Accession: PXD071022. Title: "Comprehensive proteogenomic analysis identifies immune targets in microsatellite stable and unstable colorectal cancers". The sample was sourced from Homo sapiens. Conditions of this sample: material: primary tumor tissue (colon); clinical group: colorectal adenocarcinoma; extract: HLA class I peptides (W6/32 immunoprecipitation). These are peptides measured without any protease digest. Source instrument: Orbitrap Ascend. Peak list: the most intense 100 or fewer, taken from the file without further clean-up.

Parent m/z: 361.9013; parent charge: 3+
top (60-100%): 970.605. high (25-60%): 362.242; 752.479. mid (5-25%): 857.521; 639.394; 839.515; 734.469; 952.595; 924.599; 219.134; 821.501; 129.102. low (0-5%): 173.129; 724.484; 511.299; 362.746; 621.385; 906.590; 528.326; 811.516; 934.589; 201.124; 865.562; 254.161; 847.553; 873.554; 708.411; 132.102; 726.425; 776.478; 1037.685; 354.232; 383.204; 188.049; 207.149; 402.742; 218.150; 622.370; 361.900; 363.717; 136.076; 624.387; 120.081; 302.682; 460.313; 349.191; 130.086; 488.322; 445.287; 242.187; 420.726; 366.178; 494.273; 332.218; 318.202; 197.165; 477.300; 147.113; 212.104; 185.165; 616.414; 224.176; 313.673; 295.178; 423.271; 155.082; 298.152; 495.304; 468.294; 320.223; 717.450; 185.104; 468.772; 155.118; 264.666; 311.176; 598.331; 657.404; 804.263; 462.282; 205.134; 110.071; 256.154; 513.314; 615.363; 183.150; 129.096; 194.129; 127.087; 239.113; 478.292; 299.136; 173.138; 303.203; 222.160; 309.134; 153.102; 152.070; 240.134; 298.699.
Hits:
1. PREKKLITV: low
2. PREKKISIL: very low
3. IPREKKISI: very low
The fragments do not clearly separate these candidates.
Peaks accounted for under the best match: y2-H2O = 201.124; y2 = 219.134; b2 = 254.161; b4++ = 256.154; y3 = 332.218; p+++ = 361.900; b3-NH3 = 366.178; b3 = 383.204; b4-NH3 = 494.273; b4 = 511.299; b5-H2O = 621.385; b5-NH3 = 622.370; b5 = 639.394; a6 = 724.484; b6-H2O = 734.469; b6 = 752.479; b7-H2O = 847.553; b7 = 865.562